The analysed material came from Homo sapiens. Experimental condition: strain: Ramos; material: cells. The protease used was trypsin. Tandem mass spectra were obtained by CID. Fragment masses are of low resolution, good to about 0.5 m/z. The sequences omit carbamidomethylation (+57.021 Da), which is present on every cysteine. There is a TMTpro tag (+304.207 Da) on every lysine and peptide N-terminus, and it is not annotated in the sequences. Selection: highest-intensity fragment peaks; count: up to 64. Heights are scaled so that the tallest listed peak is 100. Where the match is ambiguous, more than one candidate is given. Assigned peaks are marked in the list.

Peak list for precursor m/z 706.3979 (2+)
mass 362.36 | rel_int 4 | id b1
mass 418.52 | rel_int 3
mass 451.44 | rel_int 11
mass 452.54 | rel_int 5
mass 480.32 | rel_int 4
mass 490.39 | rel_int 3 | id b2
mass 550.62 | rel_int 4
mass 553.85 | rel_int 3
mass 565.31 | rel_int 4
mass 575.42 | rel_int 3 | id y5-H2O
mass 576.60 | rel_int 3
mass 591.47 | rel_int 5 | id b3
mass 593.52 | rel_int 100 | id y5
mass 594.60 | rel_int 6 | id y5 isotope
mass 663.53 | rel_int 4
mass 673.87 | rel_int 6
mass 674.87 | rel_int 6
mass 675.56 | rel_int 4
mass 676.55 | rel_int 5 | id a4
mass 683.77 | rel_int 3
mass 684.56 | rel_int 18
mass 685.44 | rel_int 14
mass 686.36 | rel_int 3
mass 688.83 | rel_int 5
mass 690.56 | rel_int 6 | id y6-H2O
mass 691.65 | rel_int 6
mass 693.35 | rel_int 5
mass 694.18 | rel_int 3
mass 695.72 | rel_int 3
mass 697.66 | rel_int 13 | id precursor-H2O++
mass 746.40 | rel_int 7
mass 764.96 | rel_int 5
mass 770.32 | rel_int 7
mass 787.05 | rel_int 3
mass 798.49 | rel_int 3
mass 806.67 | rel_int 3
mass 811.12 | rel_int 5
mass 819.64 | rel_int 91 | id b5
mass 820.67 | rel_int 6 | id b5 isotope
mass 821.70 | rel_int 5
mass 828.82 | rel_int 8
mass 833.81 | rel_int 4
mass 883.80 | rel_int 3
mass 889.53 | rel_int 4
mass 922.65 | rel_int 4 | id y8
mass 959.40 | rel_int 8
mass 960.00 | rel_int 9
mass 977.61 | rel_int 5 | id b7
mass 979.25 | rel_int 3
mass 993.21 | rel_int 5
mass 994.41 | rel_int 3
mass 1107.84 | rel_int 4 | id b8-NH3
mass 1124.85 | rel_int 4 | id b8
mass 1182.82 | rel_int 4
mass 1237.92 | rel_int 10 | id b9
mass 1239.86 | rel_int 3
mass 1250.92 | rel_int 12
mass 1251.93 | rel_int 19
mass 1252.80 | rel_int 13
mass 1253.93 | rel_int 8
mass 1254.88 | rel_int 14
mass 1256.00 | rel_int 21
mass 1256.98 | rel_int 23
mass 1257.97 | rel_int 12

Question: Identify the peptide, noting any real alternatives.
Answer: GQTLDGTFLR, 99%

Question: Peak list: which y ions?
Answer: y5 and y8.

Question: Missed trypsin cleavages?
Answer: There are none.

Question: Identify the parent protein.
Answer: Uncharacterized protein C15orf39 (C15orf39, Q6ZRI6), residues 183 to 192.